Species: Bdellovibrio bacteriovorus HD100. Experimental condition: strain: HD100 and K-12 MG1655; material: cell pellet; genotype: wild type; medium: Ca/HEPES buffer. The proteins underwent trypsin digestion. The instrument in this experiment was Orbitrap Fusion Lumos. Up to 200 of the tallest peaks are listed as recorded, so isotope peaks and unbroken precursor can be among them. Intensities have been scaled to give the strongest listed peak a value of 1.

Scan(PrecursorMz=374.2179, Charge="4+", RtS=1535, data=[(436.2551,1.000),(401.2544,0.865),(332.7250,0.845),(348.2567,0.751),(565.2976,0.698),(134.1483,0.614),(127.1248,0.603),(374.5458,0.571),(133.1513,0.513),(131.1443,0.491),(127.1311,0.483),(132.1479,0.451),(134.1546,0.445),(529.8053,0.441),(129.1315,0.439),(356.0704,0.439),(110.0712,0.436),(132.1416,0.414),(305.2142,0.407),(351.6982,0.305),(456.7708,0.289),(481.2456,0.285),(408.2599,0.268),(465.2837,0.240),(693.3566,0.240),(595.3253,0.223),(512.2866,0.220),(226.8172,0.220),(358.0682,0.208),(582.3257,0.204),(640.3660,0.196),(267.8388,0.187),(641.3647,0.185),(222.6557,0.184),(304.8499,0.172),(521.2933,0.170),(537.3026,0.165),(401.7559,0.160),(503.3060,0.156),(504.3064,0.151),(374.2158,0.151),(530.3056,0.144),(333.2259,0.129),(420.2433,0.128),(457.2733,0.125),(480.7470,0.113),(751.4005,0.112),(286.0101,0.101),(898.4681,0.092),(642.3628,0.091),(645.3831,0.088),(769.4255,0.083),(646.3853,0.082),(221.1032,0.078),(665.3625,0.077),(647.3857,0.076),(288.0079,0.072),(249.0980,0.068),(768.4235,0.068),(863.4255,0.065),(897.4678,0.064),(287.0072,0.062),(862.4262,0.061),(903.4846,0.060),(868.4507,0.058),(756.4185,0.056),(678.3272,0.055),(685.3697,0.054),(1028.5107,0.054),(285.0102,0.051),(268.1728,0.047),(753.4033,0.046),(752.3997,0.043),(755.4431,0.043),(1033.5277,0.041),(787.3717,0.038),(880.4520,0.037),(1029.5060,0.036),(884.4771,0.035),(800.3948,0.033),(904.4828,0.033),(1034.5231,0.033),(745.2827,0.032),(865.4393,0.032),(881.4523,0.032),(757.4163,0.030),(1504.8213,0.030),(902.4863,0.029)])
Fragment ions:
332.7250 → y3(2+)
401.2544 → y4(2+)
267.8388 → y4(3+)
465.2837 → y5(2+)
529.8053 → y6(2+)
436.2551 → b1
565.2976 → b2
693.3566 → b3
456.7708 → y5-NH3(2+)
521.2933 → y6-NH3(2+)
408.2599 → a1
537.3026 → a2
665.3625 → a3
374.2158 → prec(4+)
110.0712 → immonium H
305.2142 → whole tag
127.1248 → reporter
127.1311 → reporter
129.1315 → reporter
131.1443 → reporter
132.1416 → reporter
132.1479 → reporter
133.1513 → reporter
134.1483 → reporter
134.1546 → reporter
268.1728 → y4(3+) isotope
333.2259 → y3(2+) isotope
401.7559 → y4(2+) isotope
457.2733 → y5-NH3(2+) isotope
530.3056 → y6(2+) isotope
Interpretation: [TMTpro]-MEQHGK[TMTpro]R (prob. 90%)
Modifications: a TMTpro tag on the N-terminus and a TMTpro tag on K6 | Molecular formula: C51[13C]14H110N16[15N]4O17S | Calculated monoisotopic mass: 1492.8430 Da | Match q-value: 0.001 | Protein match: Conserved two-component system, regulatory protein (Bd3366, Q6MI14) | Organism: Bdellovibrio bacteriovorus